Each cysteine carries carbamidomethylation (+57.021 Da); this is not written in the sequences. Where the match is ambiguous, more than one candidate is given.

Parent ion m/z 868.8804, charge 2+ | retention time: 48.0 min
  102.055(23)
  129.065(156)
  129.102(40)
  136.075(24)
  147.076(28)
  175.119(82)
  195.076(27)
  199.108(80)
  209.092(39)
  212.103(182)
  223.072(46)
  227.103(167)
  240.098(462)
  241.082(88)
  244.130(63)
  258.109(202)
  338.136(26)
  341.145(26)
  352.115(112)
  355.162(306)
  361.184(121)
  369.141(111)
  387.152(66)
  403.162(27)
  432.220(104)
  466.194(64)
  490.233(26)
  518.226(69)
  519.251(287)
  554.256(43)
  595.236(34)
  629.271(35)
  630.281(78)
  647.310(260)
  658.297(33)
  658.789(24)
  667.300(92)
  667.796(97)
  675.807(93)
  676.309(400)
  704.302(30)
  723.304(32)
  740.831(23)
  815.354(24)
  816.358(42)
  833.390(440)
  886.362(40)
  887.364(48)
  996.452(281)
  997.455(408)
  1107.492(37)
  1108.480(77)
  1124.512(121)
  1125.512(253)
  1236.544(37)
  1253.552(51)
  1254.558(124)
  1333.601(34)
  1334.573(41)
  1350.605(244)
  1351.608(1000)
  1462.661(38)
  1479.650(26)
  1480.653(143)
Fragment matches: y1 +R = 175.12, y3 +GE = 361.18, y4 +A = 432.22, y5 +S = 519.25, y6 +Q = 647.31, y7 +W = 833.39, y8 +Y = 996.45, y9 +Q = 1124.51, y10 +E = 1253.55, y11 +P = 1350.61, y11²⁺ = 675.81, y12 +E = 1479.65, b2 +EQ = 258.11, b3 +E = 387.15, y6-NH3 = 630.28, y7-NH3 = 816.36, y9-NH3 = 1107.49, y11-NH3²⁺ = 667.30, b2-H2O = 240.10, b2-NH3 = 241.08, b3-H2O = 369.14, b4-H2O = 466.19, b5-H2O = 595.24, b7-H2O = 886.36, a1 = 102.06, internal-AG = 129.07, internal-EP-CO = 199.11, internal-EP-H2O = 209.09, internal-EP = 227.10, internal-QEP = 355.16, internal-PEQY = 518.23, internal-PEQYW = 704.30, imm(Y) = 136.08, y11-NH3²⁺+i = 667.80
Plausible peptides:
1) EQEPEQYWQSAGER, 99%
PTMs: none
Elemental formula: C74H105N21O28
Precursor error: +1.4 ppm
Matched intensity: 56%
Source protein: Transmembrane protein (KIW84_020051, A0A9D5B7C0)
Position in protein: 63-76
Observed mass: 1735.746 Da
Order not fixed by the main ion series: E1-Q2, G12-E13

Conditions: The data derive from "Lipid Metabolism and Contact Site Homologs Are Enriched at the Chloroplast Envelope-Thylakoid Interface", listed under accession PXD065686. Taxon: Lathyrus oleraceus. The sample: material: chloroplast membrane fraction; extract: sucrose gradient membrane fraction, in-gel tryptic digest. Proteolysis was carried out with trypsin. These spectra were measured on Orbitrap Eclipse.